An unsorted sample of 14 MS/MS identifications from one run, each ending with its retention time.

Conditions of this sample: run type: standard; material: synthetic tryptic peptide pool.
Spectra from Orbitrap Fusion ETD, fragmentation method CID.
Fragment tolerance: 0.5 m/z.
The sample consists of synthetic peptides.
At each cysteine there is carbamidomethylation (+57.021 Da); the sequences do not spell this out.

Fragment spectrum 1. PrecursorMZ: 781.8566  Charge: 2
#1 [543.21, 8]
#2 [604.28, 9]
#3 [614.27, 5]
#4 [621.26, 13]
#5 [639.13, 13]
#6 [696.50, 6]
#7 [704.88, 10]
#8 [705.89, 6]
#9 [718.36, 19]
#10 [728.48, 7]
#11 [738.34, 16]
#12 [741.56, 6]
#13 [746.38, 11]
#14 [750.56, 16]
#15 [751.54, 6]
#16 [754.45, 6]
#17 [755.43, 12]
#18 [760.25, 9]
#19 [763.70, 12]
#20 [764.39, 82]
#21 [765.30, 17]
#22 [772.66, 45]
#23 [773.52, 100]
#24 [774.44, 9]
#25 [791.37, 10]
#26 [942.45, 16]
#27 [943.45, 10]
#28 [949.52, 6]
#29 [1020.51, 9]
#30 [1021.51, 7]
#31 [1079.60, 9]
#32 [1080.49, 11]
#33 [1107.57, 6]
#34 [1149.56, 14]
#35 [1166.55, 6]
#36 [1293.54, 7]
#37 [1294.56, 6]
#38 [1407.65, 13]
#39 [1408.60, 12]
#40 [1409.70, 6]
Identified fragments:
- 543.21: y4
- 604.28: b6-NH3
- 614.27: y5
- 621.26: b6
- 704.88: y13++
- 754.45: y7-H2O
- 772.66: parent-H2O++
- 791.37: b8
- 942.45: y9
- 943.45: y9 M+1
- 949.52: b10
- 1020.51: b11
- 1079.60: y10
- 1107.57: b12
- 1149.56: y11-NH3
- 1166.55: y11
- 1293.54: b13
- 1407.65: b14
- 1408.60: y13
- 1409.70: y13 M+1
Call: GPNQSHGIGTASWNH
Confidence: 99%
Retention time: 21.0 min

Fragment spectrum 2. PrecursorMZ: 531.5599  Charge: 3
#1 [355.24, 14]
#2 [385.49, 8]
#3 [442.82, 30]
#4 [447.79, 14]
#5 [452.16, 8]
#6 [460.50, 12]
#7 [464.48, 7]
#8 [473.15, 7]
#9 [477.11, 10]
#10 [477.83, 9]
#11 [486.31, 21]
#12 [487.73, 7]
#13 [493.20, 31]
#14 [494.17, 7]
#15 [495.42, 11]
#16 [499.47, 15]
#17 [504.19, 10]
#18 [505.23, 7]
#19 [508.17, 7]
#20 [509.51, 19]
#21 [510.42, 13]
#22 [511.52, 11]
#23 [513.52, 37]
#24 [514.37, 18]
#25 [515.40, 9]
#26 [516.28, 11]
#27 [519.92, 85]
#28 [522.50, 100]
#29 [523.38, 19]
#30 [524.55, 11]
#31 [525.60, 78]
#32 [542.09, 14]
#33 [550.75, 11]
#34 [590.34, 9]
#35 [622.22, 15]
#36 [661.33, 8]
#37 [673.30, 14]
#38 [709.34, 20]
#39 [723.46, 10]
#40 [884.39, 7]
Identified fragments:
- 442.82: b8++
- 486.31: b9++
- 493.20: y4
- 494.17: y4 M+1
- 504.19: y9++
- 525.60: parent-H2O+++
- 550.75: b10++
- 622.22: y5
- 673.30: b6
- 709.34: y6
- 723.46: y13++ or b13++
- 884.39: b8
Call: FSHVDSPNSECKGE
Confidence: 99%
Retention time: 14.4 min

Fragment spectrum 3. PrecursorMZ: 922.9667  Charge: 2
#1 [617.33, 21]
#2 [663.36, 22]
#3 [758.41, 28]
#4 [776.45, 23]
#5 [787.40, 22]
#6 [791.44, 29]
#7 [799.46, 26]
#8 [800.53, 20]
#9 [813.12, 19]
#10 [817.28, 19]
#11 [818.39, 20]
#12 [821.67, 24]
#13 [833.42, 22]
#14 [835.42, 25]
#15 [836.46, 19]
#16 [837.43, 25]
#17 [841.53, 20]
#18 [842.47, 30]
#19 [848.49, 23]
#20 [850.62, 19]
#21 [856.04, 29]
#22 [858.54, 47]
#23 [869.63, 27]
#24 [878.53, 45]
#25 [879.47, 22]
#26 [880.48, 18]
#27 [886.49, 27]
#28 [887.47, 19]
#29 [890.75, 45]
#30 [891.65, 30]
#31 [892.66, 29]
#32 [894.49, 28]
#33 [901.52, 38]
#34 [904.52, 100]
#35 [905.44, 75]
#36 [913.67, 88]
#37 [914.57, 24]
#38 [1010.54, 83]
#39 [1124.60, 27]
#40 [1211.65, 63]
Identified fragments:
- 617.33: b6-NH3
- 818.39: b8-NH3
- 835.42: b8
- 842.47: y7
- 878.53: b16++
- 894.49: y16++
- 1010.54: y9
- 1124.60: y10
- 1211.65: y11
Call: GYVSNISNPANFHIQLA
Confidence: 99%
Retention time: 45.1 min

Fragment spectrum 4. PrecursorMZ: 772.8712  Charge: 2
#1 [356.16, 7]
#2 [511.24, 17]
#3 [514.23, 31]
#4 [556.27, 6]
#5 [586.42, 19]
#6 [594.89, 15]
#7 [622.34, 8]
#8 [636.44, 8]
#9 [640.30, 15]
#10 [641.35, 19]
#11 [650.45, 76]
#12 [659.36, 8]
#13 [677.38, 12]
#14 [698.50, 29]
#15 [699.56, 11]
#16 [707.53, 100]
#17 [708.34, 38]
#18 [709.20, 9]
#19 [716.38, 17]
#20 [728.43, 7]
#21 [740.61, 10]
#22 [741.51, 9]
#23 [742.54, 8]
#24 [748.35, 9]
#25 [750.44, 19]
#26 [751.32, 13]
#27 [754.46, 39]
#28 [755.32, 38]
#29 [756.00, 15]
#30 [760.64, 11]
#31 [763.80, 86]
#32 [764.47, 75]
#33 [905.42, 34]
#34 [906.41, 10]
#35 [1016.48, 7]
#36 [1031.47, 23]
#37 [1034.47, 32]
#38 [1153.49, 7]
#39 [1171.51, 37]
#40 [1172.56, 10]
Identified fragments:
- 356.16: y3-H2O
- 511.24: y4
- 514.23: b4
- 586.42: b9++
- 622.34: y5-H2O
- 640.30: y5
- 650.45: b10++
- 659.36: b5-H2O
- 677.38: b5
- 707.53: b11++
- 748.35: a6
- 763.80: parent-H2O++
- 905.42: b7
- 906.41: b7 M+1
- 1016.48: b8-H2O
- 1031.47: y8
- 1034.47: b8
- 1153.49: b9-H2O
- 1171.51: b9
- 1172.56: b9 M+1
Call: ERLDYVEEHQNL
Confidence: 99%
Retention time: 27.3 min

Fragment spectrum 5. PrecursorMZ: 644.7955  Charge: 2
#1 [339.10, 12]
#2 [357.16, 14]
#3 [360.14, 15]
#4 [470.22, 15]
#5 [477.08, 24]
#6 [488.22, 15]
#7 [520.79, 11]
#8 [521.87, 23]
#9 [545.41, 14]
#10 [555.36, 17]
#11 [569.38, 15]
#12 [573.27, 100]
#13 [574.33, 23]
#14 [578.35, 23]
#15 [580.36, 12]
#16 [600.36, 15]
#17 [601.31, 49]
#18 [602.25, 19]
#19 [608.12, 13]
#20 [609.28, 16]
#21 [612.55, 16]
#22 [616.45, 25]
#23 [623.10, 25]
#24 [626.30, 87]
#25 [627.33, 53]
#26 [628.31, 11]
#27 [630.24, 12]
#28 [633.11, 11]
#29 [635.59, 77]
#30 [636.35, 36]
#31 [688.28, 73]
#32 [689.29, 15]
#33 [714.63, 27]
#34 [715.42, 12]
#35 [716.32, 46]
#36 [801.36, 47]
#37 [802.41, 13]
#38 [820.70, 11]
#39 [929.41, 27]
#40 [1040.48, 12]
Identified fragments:
- 360.14: b3
- 470.22: b4-H2O
- 488.22: b4
- 520.79: b9++
- 521.87: y9++
- 573.27: y5
- 574.33: y5 M+1
- 601.31: b5
- 602.25: b5 M+1
- 635.59: parent-H2O++
- 688.28: y6
- 689.29: y6 M+1
- 716.32: b6
- 801.36: y7
- 802.41: y7 M+1
- 929.41: y8
- 1040.48: b9
Call: MDIQLDPARDD
Confidence: 99%
Retention time: 33.7 min

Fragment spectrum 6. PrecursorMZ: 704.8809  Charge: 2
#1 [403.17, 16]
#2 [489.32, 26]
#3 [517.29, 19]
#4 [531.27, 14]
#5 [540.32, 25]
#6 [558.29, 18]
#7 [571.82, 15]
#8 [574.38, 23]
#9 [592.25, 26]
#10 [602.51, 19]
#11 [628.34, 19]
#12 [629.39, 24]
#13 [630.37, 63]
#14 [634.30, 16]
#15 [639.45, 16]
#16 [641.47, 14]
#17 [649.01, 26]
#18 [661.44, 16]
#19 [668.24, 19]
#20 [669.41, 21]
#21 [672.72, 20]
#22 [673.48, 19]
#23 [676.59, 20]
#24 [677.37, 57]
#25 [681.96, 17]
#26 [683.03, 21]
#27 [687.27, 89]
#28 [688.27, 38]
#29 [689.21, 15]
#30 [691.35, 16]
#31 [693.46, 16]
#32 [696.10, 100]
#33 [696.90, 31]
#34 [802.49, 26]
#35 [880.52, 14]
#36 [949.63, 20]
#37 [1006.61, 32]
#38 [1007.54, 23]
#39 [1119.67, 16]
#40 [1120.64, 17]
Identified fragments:
- 403.17: b3
- 489.32: y4
- 602.51: y5
- 696.10: parent-H2O++
- 802.49: y7
- 949.63: y8
- 1006.61: y9
- 1007.54: y9 M+1
- 1119.67: y10
Call: CELGFSILTQLK
Confidence: 99%
Retention time: 50.6 min

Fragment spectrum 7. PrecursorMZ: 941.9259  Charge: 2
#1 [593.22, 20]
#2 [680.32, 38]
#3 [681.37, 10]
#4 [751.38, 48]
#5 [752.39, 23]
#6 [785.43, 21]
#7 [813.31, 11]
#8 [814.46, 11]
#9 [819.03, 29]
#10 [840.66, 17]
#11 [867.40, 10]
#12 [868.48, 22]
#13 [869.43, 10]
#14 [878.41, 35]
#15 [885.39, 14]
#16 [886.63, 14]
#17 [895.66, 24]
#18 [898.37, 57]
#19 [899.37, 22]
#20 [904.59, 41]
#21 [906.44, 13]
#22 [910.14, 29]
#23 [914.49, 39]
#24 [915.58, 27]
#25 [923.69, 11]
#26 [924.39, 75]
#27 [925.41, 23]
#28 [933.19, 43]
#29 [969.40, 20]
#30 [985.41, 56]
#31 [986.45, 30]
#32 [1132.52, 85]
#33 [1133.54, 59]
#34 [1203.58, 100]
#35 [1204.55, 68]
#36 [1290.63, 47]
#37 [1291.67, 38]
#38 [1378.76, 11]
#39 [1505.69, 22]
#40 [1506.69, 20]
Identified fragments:
- 593.22: y6
- 680.32: y7
- 681.37: y7 M+1
- 751.38: y8
- 752.39: y8 M+1
- 785.43: b6
- 840.66: b15++
- 885.39: y16++
- 898.37: y9
- 899.37: y9 M+1
- 904.59: b16++
- 914.49: b7
- 915.58: b7 M+1
- 933.19: parent-H2O++
- 969.40: y10
- 985.41: b8
- 986.45: b8 M+1
- 1132.52: b9
- 1133.54: b9 M+1
- 1203.58: b10
- 1204.55: b10 M+1
- 1290.63: b11
- 1291.67: b11 M+1
- 1505.69: b13
- 1506.69: b13 M+1
Call: LQREEEEAFASSQSSQG
Confidence: 99%
Retention time: 22.4 min

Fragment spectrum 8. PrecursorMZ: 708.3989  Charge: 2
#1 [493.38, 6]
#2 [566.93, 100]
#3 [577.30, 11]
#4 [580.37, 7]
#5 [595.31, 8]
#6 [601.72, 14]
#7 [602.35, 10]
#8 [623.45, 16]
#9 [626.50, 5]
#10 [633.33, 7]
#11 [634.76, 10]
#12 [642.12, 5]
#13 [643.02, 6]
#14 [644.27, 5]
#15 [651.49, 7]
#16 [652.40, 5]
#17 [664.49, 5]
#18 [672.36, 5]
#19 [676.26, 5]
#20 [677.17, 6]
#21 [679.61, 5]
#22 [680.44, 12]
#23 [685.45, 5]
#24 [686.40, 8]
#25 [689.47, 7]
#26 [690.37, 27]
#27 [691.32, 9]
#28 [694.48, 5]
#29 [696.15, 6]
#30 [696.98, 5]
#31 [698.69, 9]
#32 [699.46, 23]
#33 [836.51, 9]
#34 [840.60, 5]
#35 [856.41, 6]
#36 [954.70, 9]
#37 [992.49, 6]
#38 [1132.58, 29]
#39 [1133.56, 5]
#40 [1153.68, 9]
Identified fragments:
- 566.93: y10++
- 577.30: b11++
- 580.37: b6
- 623.45: y11++
- 634.76: b12++
- 699.46: parent-H2O++
- 836.51: y7
- 1132.58: y10
- 1133.56: y10 M+1
- 1153.68: b11
Call: GIIPQAPLHLLDE
Confidence: 99%
Retention time: 50.0 min

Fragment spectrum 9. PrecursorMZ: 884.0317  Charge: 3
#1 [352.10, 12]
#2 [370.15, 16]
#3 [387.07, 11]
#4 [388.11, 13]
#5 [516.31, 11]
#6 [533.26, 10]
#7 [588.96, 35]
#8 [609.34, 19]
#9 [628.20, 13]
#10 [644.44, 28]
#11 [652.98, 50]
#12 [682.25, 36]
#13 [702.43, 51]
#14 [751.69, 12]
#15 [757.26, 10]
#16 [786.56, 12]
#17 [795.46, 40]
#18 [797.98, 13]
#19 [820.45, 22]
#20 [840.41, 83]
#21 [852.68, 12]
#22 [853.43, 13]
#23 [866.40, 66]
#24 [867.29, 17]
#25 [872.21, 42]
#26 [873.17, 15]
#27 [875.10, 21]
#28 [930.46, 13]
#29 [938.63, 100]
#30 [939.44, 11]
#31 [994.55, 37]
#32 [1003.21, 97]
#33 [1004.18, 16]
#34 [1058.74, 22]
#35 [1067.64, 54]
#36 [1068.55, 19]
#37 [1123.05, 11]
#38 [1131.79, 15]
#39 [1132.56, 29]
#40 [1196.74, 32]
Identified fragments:
- 370.15: b3-H2O
- 388.11: b3
- 588.96: y10++
- 628.20: b5-H2O or y5-H2O
- 652.98: y11++
- 702.43: y12++
- 751.69: y13++
- 757.26: b6-H2O
- 795.46: y14++
- 930.46: y8-H2O
- 938.63: y17++
- 1003.21: y18++ or b18++
- 1067.64: y19++
- 1123.05: y20-H2O++
- 1131.79: y20++ or b20-H2O++
- 1196.74: y21++
Call: EEEEEENGDSVVQNNNTSQM[+15.9949]SHK
Confidence: 99%
Retention time: 14.6 min

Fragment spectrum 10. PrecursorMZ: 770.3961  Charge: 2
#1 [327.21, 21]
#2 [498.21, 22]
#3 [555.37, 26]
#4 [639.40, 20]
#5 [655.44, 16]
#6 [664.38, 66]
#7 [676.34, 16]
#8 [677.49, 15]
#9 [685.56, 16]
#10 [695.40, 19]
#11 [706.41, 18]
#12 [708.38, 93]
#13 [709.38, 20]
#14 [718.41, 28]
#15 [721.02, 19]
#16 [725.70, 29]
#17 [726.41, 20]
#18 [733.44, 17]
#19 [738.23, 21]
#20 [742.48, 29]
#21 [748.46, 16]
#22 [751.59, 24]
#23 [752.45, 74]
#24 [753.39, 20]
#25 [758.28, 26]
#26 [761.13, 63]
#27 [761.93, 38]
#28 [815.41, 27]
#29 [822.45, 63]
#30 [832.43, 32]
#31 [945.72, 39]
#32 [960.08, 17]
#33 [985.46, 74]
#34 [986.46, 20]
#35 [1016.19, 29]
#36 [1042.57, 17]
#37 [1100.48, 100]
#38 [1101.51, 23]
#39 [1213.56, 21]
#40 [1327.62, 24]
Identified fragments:
- 327.21: b3
- 498.21: y5
- 555.37: b5
- 655.44: y12-H2O++
- 664.38: y12++
- 676.34: b12++
- 708.38: y7
- 709.38: y7 M+1
- 718.41: b6
- 721.02: y13++
- 761.13: parent-H2O++
- 815.41: b7-NH3
- 822.45: y8
- 832.43: b7
- 985.46: y9
- 986.46: y9 M+1
- 1042.57: b9
- 1100.48: y10
- 1101.51: y10 M+1
- 1213.56: y11
- 1327.62: y12
Call: VLNLDYNPLGDHVA
Confidence: 99%
Retention time: 43.6 min

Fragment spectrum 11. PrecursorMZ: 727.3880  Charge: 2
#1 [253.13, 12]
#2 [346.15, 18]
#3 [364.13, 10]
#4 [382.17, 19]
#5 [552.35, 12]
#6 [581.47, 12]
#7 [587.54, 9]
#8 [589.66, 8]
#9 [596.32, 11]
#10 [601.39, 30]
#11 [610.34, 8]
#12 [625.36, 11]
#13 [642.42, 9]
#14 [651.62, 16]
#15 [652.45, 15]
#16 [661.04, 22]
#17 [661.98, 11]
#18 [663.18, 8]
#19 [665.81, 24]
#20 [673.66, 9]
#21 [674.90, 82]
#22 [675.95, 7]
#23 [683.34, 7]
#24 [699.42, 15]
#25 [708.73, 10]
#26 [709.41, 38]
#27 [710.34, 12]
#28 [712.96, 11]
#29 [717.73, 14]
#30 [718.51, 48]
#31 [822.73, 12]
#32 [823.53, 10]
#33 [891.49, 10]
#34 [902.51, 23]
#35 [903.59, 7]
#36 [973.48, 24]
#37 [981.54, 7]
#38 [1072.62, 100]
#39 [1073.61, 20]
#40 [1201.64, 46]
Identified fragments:
- 253.13: y2
- 364.13: y3-H2O
- 382.17: y3
- 552.35: y5
- 601.39: b11++
- 642.42: y11++
- 674.90: b12++
- 718.51: parent-H2O++
- 902.51: b8
- 903.59: b8 M+1
- 973.48: b9
- 1072.62: b10
- 1073.61: b10 M+1
- 1201.64: b11
Call: GLLTFRDVAVEFS
Confidence: 99%
Retention time: 50.8 min

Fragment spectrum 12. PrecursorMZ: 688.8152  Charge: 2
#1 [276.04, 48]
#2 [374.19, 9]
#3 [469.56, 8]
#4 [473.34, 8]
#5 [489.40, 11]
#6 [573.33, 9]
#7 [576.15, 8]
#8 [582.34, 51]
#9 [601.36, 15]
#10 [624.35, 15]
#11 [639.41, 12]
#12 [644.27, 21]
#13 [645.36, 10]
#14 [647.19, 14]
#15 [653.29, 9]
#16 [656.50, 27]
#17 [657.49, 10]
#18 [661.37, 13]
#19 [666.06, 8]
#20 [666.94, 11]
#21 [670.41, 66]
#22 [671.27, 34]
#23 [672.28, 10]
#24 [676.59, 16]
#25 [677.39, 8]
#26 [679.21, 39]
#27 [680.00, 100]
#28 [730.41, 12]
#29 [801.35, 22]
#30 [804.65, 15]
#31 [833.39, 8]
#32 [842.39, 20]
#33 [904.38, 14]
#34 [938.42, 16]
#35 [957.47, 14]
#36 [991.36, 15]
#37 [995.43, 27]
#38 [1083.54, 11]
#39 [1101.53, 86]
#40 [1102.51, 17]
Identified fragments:
- 276.04: y2
- 473.34: b5
- 680.00: parent-H2O++
- 833.39: y8
- 842.39: b9
- 904.38: y9
- 957.47: b10
- 991.36: y10
- 1083.54: b12-H2O
- 1101.53: b12
- 1102.51: b12 M+1
Call: GSQLSARAADGSPC
Confidence: 99%
Retention time: 16.1 min

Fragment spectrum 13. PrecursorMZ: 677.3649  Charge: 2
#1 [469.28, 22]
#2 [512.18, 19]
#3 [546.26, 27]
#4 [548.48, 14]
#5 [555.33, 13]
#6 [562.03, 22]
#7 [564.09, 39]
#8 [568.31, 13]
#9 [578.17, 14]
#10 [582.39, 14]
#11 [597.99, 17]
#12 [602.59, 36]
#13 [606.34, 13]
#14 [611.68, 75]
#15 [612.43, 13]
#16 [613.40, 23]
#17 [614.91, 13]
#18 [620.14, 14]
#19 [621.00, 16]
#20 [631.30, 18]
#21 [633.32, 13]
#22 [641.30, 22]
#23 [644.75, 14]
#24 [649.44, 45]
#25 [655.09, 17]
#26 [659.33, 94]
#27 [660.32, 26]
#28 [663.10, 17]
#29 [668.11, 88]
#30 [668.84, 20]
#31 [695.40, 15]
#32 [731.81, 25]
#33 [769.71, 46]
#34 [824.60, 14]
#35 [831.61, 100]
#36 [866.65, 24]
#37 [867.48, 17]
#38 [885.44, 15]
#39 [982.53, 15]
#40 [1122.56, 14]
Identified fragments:
- 469.28: y4
- 512.18: b5-H2O
- 548.48: y10++
- 582.39: y5
- 641.30: b6-H2O
- 659.33: b6
- 660.32: b6 M+1
- 668.11: parent-H2O++
- 695.40: y6
- 824.60: y7
- 885.44: b8
- 982.53: y9
Call: EELSAELLHLSL
Confidence: 99%
Retention time: 53.7 min

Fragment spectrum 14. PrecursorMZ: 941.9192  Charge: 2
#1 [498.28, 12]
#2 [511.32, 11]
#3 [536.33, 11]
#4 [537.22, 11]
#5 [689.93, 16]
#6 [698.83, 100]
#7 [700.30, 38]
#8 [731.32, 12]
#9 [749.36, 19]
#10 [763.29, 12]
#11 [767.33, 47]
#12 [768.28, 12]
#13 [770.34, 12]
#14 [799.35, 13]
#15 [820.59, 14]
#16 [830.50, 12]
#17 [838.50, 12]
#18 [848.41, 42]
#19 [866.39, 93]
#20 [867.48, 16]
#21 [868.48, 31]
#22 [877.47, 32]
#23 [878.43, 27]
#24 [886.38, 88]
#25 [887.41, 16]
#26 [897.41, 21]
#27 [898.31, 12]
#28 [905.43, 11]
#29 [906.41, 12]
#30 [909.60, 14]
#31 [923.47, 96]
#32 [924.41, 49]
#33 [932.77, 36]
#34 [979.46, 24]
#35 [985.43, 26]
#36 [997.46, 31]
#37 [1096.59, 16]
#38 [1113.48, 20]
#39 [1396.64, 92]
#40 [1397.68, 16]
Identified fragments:
- 689.93: y13-H2O++
- 698.83: y13++
- 700.30: y6
- 763.29: y14++
- 770.34: b7
- 799.35: y7
- 868.48: b16++ or y16-H2O++
- 877.47: y16++
- 886.38: y8
- 887.41: y8 M+1
- 932.77: parent-H2O++
- 979.46: b9-H2O
- 985.43: y9
- 997.46: b9
- 1096.59: y10-NH3
- 1113.48: y10
- 1396.64: y13
- 1397.68: y13 M+1
Call: ELDEPGEQVSVHTGEQE
Confidence: 99%
Retention time: 25.7 min